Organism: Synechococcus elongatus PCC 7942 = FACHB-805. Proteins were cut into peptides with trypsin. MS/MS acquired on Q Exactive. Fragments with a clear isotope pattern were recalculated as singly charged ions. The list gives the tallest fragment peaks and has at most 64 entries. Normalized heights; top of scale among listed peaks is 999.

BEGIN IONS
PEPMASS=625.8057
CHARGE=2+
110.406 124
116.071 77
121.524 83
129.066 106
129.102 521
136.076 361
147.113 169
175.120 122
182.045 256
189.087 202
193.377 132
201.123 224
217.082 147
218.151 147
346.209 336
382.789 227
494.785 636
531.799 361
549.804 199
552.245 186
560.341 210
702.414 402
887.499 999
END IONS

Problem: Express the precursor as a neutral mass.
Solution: Result 1249.597 Da; calc: (m/z − 1.00728) × 2.

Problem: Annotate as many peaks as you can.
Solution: 129.07 GA internal | 129.10 y1-H2O | 147.11 y1 | 189.09 a2 | 201.12 y2-NH3 | 217.08 b2 | 218.15 y2 | 346.21 y4 | 560.34 y6 | 702.41 y8 | 887.50 y11

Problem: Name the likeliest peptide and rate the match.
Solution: TDM(+15.99)GGAAATLGAAK, 99%

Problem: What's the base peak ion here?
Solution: mz=887.499; ion=y11; description=the last 11 residues (GGAAATLGAAK), charge 1+